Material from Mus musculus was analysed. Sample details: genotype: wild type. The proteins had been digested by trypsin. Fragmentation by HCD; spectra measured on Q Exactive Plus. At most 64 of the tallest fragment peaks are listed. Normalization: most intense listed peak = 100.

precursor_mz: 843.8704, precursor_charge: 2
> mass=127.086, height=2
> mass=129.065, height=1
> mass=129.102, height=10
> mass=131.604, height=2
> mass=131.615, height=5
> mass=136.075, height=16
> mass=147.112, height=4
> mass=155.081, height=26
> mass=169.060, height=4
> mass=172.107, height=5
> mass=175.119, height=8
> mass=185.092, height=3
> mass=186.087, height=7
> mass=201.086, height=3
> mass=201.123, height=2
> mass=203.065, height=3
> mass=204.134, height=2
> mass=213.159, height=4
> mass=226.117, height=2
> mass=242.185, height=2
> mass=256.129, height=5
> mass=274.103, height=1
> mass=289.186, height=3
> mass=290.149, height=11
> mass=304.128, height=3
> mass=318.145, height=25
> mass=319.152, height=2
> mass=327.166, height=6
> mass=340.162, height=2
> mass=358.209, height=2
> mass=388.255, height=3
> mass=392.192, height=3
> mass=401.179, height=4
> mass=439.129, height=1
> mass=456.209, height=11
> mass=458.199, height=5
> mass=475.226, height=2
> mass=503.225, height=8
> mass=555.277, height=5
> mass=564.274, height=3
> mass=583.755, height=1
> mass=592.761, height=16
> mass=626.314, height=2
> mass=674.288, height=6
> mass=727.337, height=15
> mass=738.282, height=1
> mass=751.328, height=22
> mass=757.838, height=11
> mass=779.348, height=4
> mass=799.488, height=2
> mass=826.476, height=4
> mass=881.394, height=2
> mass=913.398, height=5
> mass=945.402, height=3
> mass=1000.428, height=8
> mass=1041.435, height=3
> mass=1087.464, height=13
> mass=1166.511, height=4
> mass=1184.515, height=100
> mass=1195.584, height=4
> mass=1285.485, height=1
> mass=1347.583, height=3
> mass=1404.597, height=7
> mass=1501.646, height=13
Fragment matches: y11 at 1184.515; internal-PG at 155.081; internal-PGY at 318.145; y14(2+) at 751.328; y11(2+) at 592.761; imm. Y at 136.075; y6 at 727.337; y10 at 1087.464; y14 at 1501.646; y1 at 175.119; y9 at 1000.428; b5 at 503.225; b2 at 186.087; y13 at 1404.597; y12(2+) at 674.288; y8 at 913.398; y11-H2O at 1166.511; b2-NH3 at 169.060; y12 at 1347.583; y5 at 564.274; internal-PS at 185.092; internal-QP at 226.117; b4 at 340.162; a5 at 475.226; internal-PG-CO at 127.086; y11-H2O(2+) at 583.755; internal-SAD at 274.103
Proposed peptides:
  GQPGYPSSADYSQSSR - firm, 99%
Calculated mass: 1685.7281 Da
Precursor mass error: -1.1 ppm
Explained intensity: 69%
Bond coverage: 10 of 15
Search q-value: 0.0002
Protein: Protein bassoon (Bsn, O88737)
Residues: 3704-3719
Neutral mass: 1685.726 Da